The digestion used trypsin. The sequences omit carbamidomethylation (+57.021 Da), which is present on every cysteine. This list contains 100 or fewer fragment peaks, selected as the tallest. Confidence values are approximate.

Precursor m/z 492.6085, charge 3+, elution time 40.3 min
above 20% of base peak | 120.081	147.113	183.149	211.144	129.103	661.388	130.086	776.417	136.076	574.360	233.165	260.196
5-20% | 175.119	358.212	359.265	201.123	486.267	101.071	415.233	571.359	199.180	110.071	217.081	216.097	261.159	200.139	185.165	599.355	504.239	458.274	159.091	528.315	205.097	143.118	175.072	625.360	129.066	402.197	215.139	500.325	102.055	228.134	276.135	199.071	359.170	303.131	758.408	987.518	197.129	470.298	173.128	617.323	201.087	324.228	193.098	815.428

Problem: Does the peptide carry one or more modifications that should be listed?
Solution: Modifications to report: none.

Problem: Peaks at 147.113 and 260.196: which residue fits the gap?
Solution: Gap of 113.083 observed, consistent with residue mass 113.084 for leucine or isoleucine (L/I).

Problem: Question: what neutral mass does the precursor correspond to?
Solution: Mass (neutral) 1474.804 Da, computed as (m/z − 1.00728) × 3.

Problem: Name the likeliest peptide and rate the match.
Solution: LPLFGATDSSQVLK
Match probability: 99%

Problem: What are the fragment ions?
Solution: immonium Q 101.071 | immonium F 120.081 | internal GA 129.066 | y1-18 129.103 | y1-17 130.086 | y1 147.113 | internal SS 175.072 | a2 183.149 | internal TD-18 199.071 | internal QV-28 200.139 | internal FG 205.097 | b2 211.144 | internal SQ 216.097 | internal TD 217.081 | internal QV 228.134 | internal LF-28 233.165 | y2 260.196 | internal LF 261.159 | internal FGA 276.135 | internal SSQ 303.131 | b3 324.228 | internal PLF 358.212 | y3 359.265 | internal SSQV 402.197 | internal PLFG 415.233 | y4-17 470.298 | internal PLFGA 486.267 | a5 500.325 | b5 528.315 | a6 571.359 | y5 574.360 | b6 599.355 | y6 661.388 | y7-18 758.408 | y7 776.417 | b8 815.428 | y10-18 987.518

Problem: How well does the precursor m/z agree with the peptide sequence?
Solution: From the calculated m/z, 492.6083, an error of +0.4 ppm follows.

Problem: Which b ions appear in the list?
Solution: b2, b3, b5, b6 and b8.

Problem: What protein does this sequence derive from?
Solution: Ribulose bisphosphate carboxylase small subunit, chloroplastic (RBCS, O65194, Medicago sativa), residues 129 to 142; number of other genes with the same peptide: 3.